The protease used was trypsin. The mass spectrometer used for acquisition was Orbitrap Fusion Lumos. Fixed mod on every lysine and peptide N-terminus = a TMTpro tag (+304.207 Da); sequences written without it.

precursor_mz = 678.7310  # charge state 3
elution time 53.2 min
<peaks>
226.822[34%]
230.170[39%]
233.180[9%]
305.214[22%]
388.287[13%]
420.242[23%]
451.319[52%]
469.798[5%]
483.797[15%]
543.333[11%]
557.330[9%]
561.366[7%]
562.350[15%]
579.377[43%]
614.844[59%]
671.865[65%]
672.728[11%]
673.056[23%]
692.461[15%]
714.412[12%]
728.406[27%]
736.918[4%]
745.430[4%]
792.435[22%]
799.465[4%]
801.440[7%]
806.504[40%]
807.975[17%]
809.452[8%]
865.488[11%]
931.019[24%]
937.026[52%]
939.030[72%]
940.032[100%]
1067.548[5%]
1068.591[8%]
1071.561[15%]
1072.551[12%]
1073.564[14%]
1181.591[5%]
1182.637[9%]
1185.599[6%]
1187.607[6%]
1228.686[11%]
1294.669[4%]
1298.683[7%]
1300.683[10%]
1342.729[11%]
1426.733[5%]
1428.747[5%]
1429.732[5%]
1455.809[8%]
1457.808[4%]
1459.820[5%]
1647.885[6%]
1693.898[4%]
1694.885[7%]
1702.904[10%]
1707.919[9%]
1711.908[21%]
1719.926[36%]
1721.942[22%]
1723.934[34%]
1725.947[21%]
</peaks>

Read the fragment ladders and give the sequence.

Precursor m/z 678.7310 at 3+ works out to 2033.171 Da neutral mass.

y series, reading in from the C-terminus, initial value water plus a proton (19.018):
y1 451.319: +432.301 = K(+304.21)
y2 579.377: +128.058 = Q
y3 692.461: +113.084 = L/I
y4 806.504: +114.043 = N
y6 1068.591: +262.087 = maybe D + F, or M + M; order not shown
y7 1182.637: +114.046 = N
Spacing between the final y ion and MH+: 851.54 = maybe D + K(+304.21), after taking off the terminal +304.21; order not shown

From a start of one proton (1.007), the b ions read from the N-terminal end:
b1 420.242: +419.235 = D with the terminal +304.21
b 1228.686: +808.444 = a gap of unknown composition
b 1342.729: +114.043 = N
b 1455.809: +113.080 = L/I
From: last b ion; to: whole peptide (MH+ - H2O); difference: 560.36 = maybe K(+304.21) + Q; order not shown

Joining the ladders at b 420.242 and y 1182.637: 432.31 = K(+304.21)

Together the steps give DKN[262.087]NLQK, with each open stretch written as its mass. Mass does not tell L from I, so L stands for either.

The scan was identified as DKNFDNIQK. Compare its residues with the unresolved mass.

- FD: calculated 262.095, observed 262.087
Its calculated mass is 2033.173 Da, and the precursor gives 2033.171.

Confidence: 99%
Fragment matches: 305.214 = whole tag, 420.242 = b1, 451.319 = y1, 483.797 = b3++, 557.330 = b4++, 561.366 = y2-H2O, 562.350 = y2-NH3, 579.377 = y2, 614.844 = b5++, 671.865 = b6++, 672.728 = prec-H2O+++, 673.056 = prec-NH3+++, 692.461 = y3, 728.406 = b7++, 792.435 = b8++, 799.465 = y8-NH3++, 806.504 = y4, 807.975 = y8++, 809.452 = int(KNFD), 1068.591 = y6, 1182.637 = y7, 1228.686 = b5, 1342.729 = b6, 1455.809 = b7